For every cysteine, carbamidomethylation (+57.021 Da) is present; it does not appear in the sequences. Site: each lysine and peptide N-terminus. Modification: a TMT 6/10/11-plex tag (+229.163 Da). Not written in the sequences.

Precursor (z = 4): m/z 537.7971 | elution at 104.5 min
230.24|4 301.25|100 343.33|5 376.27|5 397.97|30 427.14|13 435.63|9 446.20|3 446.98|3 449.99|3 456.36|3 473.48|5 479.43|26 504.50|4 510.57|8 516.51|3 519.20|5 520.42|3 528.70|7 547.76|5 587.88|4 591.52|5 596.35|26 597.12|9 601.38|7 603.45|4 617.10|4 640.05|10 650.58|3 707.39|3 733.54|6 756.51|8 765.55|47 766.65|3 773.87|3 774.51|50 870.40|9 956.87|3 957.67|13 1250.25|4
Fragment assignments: y1 376.27, y3 601.38, y3 2+ 301.25, y6 2+ 449.99, y8 2+ 547.76, y9 2+ 596.35, y10 2+ 640.05, b5 707.39, b6 870.40, b6 2+ 435.63, b7 2+ 479.43, b13 2+ 774.51, b2-H2O 446.20, b13-H2O 2+ 765.55
Candidates:
1. YAGEGYSPPVPSLPQK	near certain
Mods: only the fixed ones; Calculated mass: 2147.1669 Da; Error: -3.5 ppm; Matched intensity: 65%; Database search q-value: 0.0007; Source protein: Radial spoke head 6 homolog A (RSPH4A, A0A671UWY2); Position in protein: 455-470; Precursor neutral mass: 2147.159 Da; Order taken from the database: Y1-G5, P9-V10, P11-L13, P14-Q15

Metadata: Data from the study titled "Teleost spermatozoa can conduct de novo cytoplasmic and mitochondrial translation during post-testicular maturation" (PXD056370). Species: Sparus aurata. Digestion: trypsin. Fragmentation mode: CID. Expect fragment mass errors of up to 0.5 m/z.